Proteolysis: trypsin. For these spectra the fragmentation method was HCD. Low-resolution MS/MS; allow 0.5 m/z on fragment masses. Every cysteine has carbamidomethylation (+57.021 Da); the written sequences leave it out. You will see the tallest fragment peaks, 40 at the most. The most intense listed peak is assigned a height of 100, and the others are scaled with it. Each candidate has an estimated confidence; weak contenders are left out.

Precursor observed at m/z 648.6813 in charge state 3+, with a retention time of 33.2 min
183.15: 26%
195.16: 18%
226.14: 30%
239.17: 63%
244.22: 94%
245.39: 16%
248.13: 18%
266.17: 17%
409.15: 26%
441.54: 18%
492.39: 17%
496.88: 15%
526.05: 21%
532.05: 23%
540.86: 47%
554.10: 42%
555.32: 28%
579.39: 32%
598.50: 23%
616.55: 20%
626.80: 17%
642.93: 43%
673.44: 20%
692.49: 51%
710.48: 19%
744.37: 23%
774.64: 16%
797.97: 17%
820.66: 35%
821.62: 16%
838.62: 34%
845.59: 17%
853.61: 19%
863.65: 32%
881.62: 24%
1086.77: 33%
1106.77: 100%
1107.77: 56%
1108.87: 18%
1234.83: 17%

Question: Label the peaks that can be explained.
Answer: y2-H2O (226.14), b2 (239.17), y2 (244.22), b4 (409.15), y8^2 (441.54), b5-H2O (492.39), y11^2 (554.10), b6-H2O (579.39), y6-H2O (598.50), y6 (616.55), precursor-H2O^3 (642.93), b7-H2O (692.49), b7 (710.48), y7 (744.37), b8 (838.62), y17^2 (853.61), y8 (881.62), y11 (1106.77), y11+i (1107.77), y12 (1234.83)

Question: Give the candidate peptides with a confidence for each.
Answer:
- HTAVTSIQPGAHQTVTAPK (high)

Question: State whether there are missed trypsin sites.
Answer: No missed sites.

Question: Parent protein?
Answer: Copper resistance protein, putative (DR_A0299, Q9RYL3), residues 22 to 40.